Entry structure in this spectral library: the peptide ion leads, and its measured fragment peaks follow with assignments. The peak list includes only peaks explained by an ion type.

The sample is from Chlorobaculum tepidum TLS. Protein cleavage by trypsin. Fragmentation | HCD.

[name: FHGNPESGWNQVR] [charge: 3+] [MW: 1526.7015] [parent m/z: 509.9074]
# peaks
{199.108, 9}(internal-PE-CO)  {216.113, 7}(internal-GW-CO)  {227.103, 14}(internal-PE)  {243.109, 6}(internal-NQ)
{244.108, 7}(internal-GW)  {268.616, 13}(b5-NH3(2+))  {274.187, 14}(y2)  {285.135, 36}(b2)
{309.131, 8}(internal-HGN)  {333.138, 8}(b6-NH3(2+))  {342.156, 12}(b3)  {343.174, 9}(y5-NH3(2+))
{402.246, 16}(y3)  {428.204, 11}(a4)  {438.189, 5}(b4-H2O)  {439.172, 8}(b4-NH3)
{456.199, 91}(b4)  {499.263, 13}(y4-NH3)  {516.289, 86}(y4)  {553.253, 13}(b5)
{682.295, 12}(b6)  {702.369, 29}(y5)  {759.390, 46}(y6)  {808.336, 7}(b8-H2O)
{826.348, 14}(b8)  {828.411, 5}(y7-H2O)  {829.397, 9}(y7-NH3)  {846.422, 100}(y7)
END
Est. probability: 99%

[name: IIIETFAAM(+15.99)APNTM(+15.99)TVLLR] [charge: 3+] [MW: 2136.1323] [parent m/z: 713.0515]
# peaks
{199.181, 85}(a2)  {212.103, 14}(internal-PN)  {215.139, 11}(internal-IE-CO)  {219.080, 23}(internal-AM(+15.99))
{227.175, 59}(b2)  {243.134, 24}(internal-IE)  {288.203, 19}(y2)  {290.117, 19}(internal-AAM(+15.99))
{401.287, 16}(y3)  {500.358, 10}(y4)  {521.786, 12}(y9-H2O(2+))  {522.289, 15}(y9-H2O(2+) isotope)
{530.796, 21}(y9(2+))  {557.305, 25}(y10-H2O(2+))  {601.405, 31}(y5)  {684.443, 13}(y6-CH4SO)
{748.444, 12}(y6)  {785.489, 12}(y7-CH4SO)  {849.488, 16}(y7)  {899.530, 13}(y8-CH4SO)
{963.532, 14}(y8)  {996.584, 100}(y9-CH4SO)  {1043.556, 16}(y9-NH3)  {1060.584, 94}(y9)
{1067.621, 29}(y10-CH4SO)  {1131.619, 28}(y10)  {1214.660, 9}(y11-CH4SO)  {1285.697, 14}(y12-CH4SO)
END
Est. probability: 99%

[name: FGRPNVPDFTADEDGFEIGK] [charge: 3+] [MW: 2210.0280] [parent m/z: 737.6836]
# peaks
{185.092, 9}(internal-PD-CO)  {186.124, 9}(y2-H2O)  {204.134, 37}(y2)  {212.103, 12}(internal-PN)
{213.087, 51}(internal-PD)  {317.219, 26}(y3)  {360.155, 10}(internal-PDF)  {361.199, 17}(b3)
{446.262, 12}(y4)  {449.168, 9}(internal-EDGF)  {557.276, 7}(b10-H2O(2+))  {572.295, 25}(b5)
{643.368, 80}(a6)  {650.351, 29}(y6)  {671.363, 78}(b6)  {765.377, 16}(y7)
{883.442, 100}(b8)  {894.421, 18}(y8)  {1009.446, 32}(y9)  {1030.512, 25}(b9)
{1080.484, 22}(y10)  {1113.544, 11}(b10-H2O)  {1181.534, 11}(y11)  {1317.617, 7}(b12)
END
Est. probability: 99%